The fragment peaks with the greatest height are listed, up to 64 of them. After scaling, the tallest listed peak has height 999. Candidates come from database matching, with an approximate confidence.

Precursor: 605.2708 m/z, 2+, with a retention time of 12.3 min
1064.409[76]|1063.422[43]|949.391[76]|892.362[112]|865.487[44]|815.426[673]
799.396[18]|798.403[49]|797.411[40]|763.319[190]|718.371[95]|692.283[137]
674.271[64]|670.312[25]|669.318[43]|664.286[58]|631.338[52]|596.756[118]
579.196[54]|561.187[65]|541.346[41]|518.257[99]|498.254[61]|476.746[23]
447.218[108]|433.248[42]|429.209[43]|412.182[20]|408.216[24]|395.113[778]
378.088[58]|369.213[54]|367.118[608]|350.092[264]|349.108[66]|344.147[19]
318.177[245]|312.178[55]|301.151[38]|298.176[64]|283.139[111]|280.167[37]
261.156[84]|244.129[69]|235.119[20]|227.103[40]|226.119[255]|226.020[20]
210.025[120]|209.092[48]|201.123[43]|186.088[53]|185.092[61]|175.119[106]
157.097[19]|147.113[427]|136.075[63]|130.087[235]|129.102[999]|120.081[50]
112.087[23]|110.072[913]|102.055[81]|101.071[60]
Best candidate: C(+57.02)N(-17.03)HPSLAEGNK [90%]
Calculated monoisotopic mass: 1208.5244 Da
Intensity explained: 81%
Bond coverage: 9 of 10
Source protein: Nucleolar protein 14 (NOP14, P78316)
Position in protein: 457-467
Precursor neutral mass: 1208.527 Da
Assignments: 147.11: y_1 +K, 261.16: y_2 +N, 318.18: y_3 +G, 447.22: y_4 +E, 518.26: y_5 +A, 631.34: y_6 +L, 718.37: y_7 +S, 815.43: y_8 +P, 408.22: y_8++, 476.75: y_9++ +H, 395.11: b_3 +C(+57.02)N(-17.03)H, 579.20: b_5 +PS, 692.28: b_6 +L, 763.32: b_7 +A, 892.36: b_8 +E, 949.39: b_9 +G, 1063.42: b_10 +N, 129.10: y_1-H2O, 130.09: y_1-NH3, 244.13: y_2-NH3, 301.15: y_3-NH3, 429.21: y_4-H2O, 797.41: y_8-H2O, 798.40: y_8-NH3, 378.09: b_3-NH3, 561.19: b_5-H2O, 674.27: b_6-H2O, 367.12: a_3, 664.29: a_6, 596.76: parent-NH3++, 157.10: internal PS-CO, 185.09: internal PS, 201.12: internal SL, 235.12: internal HP, 280.17: internal PSL-H2O, 298.18: internal PSL, 369.21: internal PSLA, 498.25: internal PSLAE, 102.06: Imm-E, 110.07: Imm-H

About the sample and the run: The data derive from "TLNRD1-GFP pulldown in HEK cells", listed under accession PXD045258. Organism of origin: Homo sapiens. Experimental condition: strain: HEK293T; material: cell lysate; genotype: transient expression of GFP; treatment: GFP bait (control); medium: DMEM with 10% fetal bovine serum; extract: GFP-Trap pulldown. The proteins were cleaved with trypsin. Acquisition details: instrument Orbitrap Fusion Lumos, fragmentation HCD.